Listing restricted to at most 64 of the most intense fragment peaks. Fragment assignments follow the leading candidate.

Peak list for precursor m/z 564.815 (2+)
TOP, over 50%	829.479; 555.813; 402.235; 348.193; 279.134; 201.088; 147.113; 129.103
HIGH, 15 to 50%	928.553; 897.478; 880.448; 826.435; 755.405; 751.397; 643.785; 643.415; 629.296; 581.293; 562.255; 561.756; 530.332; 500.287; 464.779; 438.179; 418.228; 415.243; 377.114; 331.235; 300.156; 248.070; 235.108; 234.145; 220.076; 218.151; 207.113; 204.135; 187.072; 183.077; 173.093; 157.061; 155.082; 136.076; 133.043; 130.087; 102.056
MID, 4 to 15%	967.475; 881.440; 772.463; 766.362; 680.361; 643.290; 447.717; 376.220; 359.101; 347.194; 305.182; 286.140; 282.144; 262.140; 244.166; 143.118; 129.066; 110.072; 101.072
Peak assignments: 147.113 is y1, 204.135 is y2, 305.182 is y3, 402.235 is y4, 530.332 is y5, 643.415 is y6, 772.463 is y7, 829.479 is y8, 415.243 is y8^2, 928.553 is y9, 464.779 is y9^2, 201.088 is b2, 300.156 is b3, 129.103 is y1-H2O, 130.087 is y1-NH3, 183.077 is b2-H2O, 282.144 is b3-H2O, 581.293 is b6-H2O, 102.056 is a1, 173.093 is a2, 555.813 is p-H2O^2, 187.072 is internal GQ[Deamidated], 286.140 is internal VGQ[Deamidated]
Peptide matches:
* EAVGQ[Deamidated]LKPTGK	99%
Modified residues: deamidation on Q5
Formula: C49H85N13O17
Explained intensity: 50%
Bond coverage: 9 of 10
Protein: Nestin (NES, P48681)
Location: 609-619
Taxon: Homo sapiens
Precursor neutral mass: 1127.615 Da
Residues whose order the peaks leave open: E1-A2

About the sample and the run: The sample comes from Homo sapiens. Sample conditions: material: cells; extract: HLA class I bound peptides (immunoprecipitation); fraction: SCX fraction 1. Ion dissociation was performed by HCD.